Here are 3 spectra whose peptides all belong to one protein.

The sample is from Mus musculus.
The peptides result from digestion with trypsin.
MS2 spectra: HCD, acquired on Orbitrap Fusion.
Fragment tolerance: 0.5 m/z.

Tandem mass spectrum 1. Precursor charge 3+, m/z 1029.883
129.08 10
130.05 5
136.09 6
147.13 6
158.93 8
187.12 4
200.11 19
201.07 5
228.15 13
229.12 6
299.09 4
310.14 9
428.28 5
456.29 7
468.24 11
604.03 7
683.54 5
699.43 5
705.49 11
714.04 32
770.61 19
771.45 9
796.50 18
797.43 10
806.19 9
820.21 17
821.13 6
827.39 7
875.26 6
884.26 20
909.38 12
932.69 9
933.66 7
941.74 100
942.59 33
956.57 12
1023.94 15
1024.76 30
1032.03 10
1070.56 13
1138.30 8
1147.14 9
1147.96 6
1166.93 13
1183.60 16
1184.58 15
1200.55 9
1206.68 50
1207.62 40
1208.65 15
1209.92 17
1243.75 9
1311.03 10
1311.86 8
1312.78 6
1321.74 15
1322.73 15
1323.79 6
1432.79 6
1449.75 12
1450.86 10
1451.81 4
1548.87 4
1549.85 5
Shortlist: {"NLAEDRSGINLKDLVQDPSLLGGTISAYK": 0.99}
Fragment assignments:
- y1-H2O+, 129.08
- immonium Y, 136.09
- y1+, 147.13
- a2+, 200.11
- b2+, 228.15
- b3+, 299.09
- y2+, 310.14
- b4+, 428.28
- y4+, 468.24
- y12++, 604.03
- b6+, 699.43
- b13++, 714.04
- b14++, 770.61
- y8+, 796.50
- y8+ 13C, 797.43
- b15++, 820.21
- b16++, 884.26
- y9+, 909.38
- b17-H2O++, 932.69
- b17++, 941.74
- b9+, 956.57
- precursor-H2O+++, 1023.94
- b19-H2O++, 1024.76
- b10+, 1070.56
- b11+, 1183.60
- b11+ 13C, 1184.58
- y12+, 1206.68
- y12+ 13C, 1207.62
- b25++, 1311.03
- y13+, 1321.74
- y13+ 13C, 1322.73
- y14-NH3+, 1432.79
- y14+, 1449.75
- y14+ 13C, 1450.86
- y15+, 1548.87

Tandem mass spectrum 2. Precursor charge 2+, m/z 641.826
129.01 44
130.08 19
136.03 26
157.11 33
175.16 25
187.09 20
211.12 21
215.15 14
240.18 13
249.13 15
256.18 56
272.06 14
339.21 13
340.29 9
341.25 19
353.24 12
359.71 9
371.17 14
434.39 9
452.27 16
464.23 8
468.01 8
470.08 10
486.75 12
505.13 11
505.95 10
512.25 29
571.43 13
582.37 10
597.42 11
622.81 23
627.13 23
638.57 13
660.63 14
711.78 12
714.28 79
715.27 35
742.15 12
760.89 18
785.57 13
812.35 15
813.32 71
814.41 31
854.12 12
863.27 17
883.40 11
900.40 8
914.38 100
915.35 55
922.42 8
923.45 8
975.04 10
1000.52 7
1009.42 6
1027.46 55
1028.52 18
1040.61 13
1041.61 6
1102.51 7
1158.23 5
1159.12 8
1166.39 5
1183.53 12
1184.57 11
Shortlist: {"VGVLTVSDSCFR": 0.99}
Fragment assignments:
- a2+, 129.01
- b2+, 157.11
- y1+, 175.16
- b3+, 256.18
- a4+, 341.25
- b5-H2O+, 452.27
- y4+, 512.25
- y5+, 627.13
- y6+, 714.28
- y6+ 13C, 715.27
- y7+, 813.32
- y7+ 13C, 814.41
- y8+, 914.38
- y8+ 13C, 915.35
- y9-H2O+, 1009.42
- y9+, 1027.46
- y9+ 13C, 1028.52
- y11+, 1183.53
- y11+ 13C, 1184.57

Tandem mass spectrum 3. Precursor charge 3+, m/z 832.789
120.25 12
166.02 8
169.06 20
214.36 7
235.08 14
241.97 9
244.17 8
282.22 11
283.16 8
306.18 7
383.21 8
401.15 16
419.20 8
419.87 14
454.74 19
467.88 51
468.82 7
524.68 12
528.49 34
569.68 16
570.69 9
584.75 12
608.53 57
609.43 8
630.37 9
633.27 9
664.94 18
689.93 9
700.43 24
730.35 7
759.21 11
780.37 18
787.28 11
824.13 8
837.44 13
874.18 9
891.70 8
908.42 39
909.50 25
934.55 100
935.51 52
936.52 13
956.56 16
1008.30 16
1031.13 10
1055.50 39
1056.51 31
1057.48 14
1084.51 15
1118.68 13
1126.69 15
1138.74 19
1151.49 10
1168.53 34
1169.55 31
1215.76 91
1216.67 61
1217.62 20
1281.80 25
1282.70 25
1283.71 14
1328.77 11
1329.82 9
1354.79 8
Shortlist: {"KGSQECFQFILPALPHAIDLLR": 0.99}
Fragment assignments:
- b2-NH3+, 169.06
- y5-H2O++, 306.18
- b4-H2O+ or y3-H2O+, 383.21
- b4+ or y3+, 401.15
- y7++, 419.20
- b8++, 454.74
- y8++, 467.88
- b9++, 528.49
- b10++, 584.75
- y11++, 608.53
- b6+, 633.27
- y12++, 664.94
- b12++, 689.93
- y6+, 700.43
- b7+, 780.37
- y7+, 837.44
- b8+, 908.42
- b8+ 13C, 909.50
- y8+, 934.55
- y8+ 13C, 935.51
- b9+, 1055.50
- b9+ 13C, 1056.51
- y10+, 1118.68
- b10-NH3+, 1151.49
- b10+, 1168.53
- b10+ 13C, 1169.55
- y11+, 1215.76
- y11+ 13C, 1216.67
- y12+, 1328.77
- y12+ 13C, 1329.82

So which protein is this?
Gephyrin (Gphn, Q8BUV3).

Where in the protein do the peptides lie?
VGVLTVSDSCFR (17-28), NLAEDRSGINLKDLVQDPSLLGGTISAYK (29-57), KGSQECFQFILPALPHAIDLLR (149-170).

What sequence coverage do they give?
8% of the protein: 63 of 769 residues.